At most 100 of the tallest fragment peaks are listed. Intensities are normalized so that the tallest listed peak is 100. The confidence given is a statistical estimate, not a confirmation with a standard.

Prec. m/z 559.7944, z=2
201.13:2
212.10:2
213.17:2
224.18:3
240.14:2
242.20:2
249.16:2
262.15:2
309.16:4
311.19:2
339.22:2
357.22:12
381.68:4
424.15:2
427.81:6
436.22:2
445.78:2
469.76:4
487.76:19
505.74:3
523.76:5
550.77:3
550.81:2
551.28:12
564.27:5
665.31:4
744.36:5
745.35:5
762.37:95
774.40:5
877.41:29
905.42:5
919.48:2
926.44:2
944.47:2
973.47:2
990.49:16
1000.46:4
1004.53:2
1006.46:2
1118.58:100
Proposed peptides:
- KLDPTQSSSR | 99%
Mods: none | Chemical formula: C45H79N15O18 | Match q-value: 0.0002 | Observed mass: 1117.574 Da | Order not fixed by the main ion series: none
Peak identities:
262.15 y2
436.22 y4
564.27 y5
665.31 y6
762.37 y7
381.68 y7++
877.41 y8
990.49 y9
357.22 b3
944.47 b9
744.36 y7-H2O
745.35 y7-NH3
973.47 y9-NH3
551.28 prec-NH3++
1118.58 prec

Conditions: Species sampled: Oncorhynchus mykiss. Recorded for this sample: material: posterior intestinal mucosa; treatment: Yersinia ruckeri biotype 1 (CSF007-82) bath exposure; time: 3 days post exposure; extract: FASP tryptic digest. Digested with trypsin. Recorded on TripleTOF 5600.